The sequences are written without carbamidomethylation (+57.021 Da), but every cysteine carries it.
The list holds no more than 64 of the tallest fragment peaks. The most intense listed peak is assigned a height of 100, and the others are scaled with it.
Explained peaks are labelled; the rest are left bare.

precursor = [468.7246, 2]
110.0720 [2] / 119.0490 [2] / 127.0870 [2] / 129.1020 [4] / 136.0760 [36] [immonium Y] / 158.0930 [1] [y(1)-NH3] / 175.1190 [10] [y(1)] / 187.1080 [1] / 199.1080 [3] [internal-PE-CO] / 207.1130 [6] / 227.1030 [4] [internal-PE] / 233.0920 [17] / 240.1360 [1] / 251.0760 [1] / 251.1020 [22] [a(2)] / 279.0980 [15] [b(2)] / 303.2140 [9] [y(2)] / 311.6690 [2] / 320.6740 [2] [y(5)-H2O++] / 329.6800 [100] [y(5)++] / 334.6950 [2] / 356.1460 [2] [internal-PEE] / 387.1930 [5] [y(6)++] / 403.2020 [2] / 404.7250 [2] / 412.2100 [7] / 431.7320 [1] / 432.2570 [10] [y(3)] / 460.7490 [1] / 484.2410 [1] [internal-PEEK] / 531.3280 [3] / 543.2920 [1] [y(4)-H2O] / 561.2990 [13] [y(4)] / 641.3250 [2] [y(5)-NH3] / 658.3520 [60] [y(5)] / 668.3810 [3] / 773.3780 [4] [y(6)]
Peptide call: YDPEEKR
ID confidence: 99%
Modified residues: none
Elemental formula: C40H61N11O15
Mass error: -0.2 ppm
Share of listed intensity explained: 84%
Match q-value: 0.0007
Protein's organism: Burkholderia thailandensis
Observed mass: 935.435 Da

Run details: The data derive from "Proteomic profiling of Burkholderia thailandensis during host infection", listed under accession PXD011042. The study covers Homo sapiens and Burkholderia thailandensis. Sample details: extract: total lysate (input); fraction: gel band 9. Digested with trypsin. These spectra were measured on Q Exactive.